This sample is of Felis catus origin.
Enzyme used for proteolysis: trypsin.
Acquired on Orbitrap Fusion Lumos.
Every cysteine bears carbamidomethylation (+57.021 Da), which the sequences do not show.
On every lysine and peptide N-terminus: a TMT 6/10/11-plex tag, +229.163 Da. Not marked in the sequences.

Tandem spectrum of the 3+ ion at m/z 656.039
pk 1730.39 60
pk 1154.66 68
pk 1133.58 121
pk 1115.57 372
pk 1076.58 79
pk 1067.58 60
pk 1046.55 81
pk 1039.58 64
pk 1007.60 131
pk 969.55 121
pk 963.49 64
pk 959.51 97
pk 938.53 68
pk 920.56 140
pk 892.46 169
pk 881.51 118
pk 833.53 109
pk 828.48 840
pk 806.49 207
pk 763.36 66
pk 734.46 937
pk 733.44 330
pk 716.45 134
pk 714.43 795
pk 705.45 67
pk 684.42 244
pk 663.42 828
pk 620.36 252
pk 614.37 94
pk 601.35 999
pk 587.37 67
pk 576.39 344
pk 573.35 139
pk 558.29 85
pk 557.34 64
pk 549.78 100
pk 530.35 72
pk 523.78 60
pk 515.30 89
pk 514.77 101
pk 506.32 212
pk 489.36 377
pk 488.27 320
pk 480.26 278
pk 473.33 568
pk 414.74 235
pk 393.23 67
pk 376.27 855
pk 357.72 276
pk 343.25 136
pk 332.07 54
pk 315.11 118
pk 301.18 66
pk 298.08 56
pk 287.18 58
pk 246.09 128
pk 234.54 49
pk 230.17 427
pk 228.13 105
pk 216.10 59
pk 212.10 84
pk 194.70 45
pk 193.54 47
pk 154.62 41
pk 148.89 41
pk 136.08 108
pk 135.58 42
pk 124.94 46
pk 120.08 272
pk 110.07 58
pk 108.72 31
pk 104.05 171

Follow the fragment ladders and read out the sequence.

Precursor m/z 656.039, charge 3+, neutral mass 1965.095 Da.

Reading the y ions from the C-terminus, with water plus a proton (19.018) as the start:
y1 376.27: +357.25 = K(+229.16)
y2 489.36: +113.09 = L/I
y3 576.39: +87.03 = S
y4 663.42: +87.03 = S
y5 734.46: +71.04 = A
y6 833.53: +99.07 = V
y7 920.56: +87.03 = S
y8 1007.60: +87.04 = S
From the end of the y ladder to the whole peptide (MH+): 958.50 = a gap that this step does not resolve

For the b series, read from the N-terminus and start from a proton (1.007):
b ion 488.27: +487.26 = perhaps E + E, after taking off the terminal +229.16
b ion 601.35: +113.08 = L/I
b ion 714.43: +113.08 = L/I
b ion 828.48: +114.05 = N
b ion 959.51: +131.03 = M
b ion 1046.55: +87.04 = S
b ion 1133.58: +87.03 = S

These singly charged ions give only part of the sequence: [487.26 Da]LLNMSSVASSLK. L stands for leucine or isoleucine, which have the same mass.

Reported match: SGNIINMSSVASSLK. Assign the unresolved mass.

[TMT6plex]-SGN accounts for the 487.26 gap (calc. 487.259).
Calculated mass 1965.097 Da; observed 1965.095 Da.

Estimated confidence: confident
Identified fragments:
- 104.05: immonium M
- 228.13: int(NI)
- 230.17: tag ion
- 246.09: int(NM)
- 376.27: y_1
- 488.27: b_3
- 489.36: y_2
- 573.35: a_4
- 576.39: y_3
- 601.35: b_4
- 663.42: y_4
- 714.43: b_5
- 716.45: y_5-18
- 734.46: y_5
- 828.48: b_6
- 833.53: y_6
- 920.56: y_7
- 959.51: b_7
- 1007.60: y_8
- 1046.55: b_8
- 1115.57: b_9-18
- 1133.58: b_9
Probably mixed in: YLNIFGESQPNPK [z=3] - y_2 473.33, b_2 506.32, y_3 587.37, b_3 620.36, y_4 684.42, b_4 733.44